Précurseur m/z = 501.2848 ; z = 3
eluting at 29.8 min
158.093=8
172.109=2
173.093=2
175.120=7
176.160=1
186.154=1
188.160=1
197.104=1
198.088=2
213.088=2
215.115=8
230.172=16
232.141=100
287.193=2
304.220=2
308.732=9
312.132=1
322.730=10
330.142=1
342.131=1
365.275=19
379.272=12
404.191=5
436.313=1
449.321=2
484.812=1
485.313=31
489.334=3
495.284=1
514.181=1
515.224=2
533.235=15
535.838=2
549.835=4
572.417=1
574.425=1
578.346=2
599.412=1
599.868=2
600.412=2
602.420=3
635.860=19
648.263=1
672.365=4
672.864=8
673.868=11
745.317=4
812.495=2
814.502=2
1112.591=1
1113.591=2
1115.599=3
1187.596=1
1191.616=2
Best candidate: (+229.16)-GK(+229.16)LPDEGDGR, probability 0.99
Mods: a TMT 6/10/11-plex tag on the N-terminus and a TMT 6/10/11-plex tag on K2
Formula: C58[13C]8H110N16[15N]2O21
Monoisotopic mass: 1500.8302 Da
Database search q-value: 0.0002
Observed mass: 1500.833 Da
Residues whose order the peaks leave open: none
Peak identities: 232.141 is y2; 485.313 is b5^2; 635.860 is b8^2; 230.172 is tag ion; 533.235 is y5; 379.272 is b3^2; 322.730 is b2^2; 215.115 is y2-NH3; 158.093 is y1-NH3; 175.120 is y1; 404.191 is y4; 745.317 is y7; 549.835 is b6^2; 578.346 is b7^2; 287.193 is b1; 213.088 is int PD; 515.224 is y5-H2O; 330.142 is y3-NH3; 495.284 is parent-H2O^3; 514.181 is int PDEGD; 648.263 is y6; 342.131 is int PDE

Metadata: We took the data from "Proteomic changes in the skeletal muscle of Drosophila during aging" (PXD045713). The sample was sourced from Drosophila melanogaster. Experimental condition: run type: fraction series; strain: w1118; material: thorax (skeletal muscle), male; mixed conditions: age 1 week and 8 weeks; fraction: 12. enzyme=trypsin. Spectra were recorded on Orbitrap Fusion using HCD fragmentation.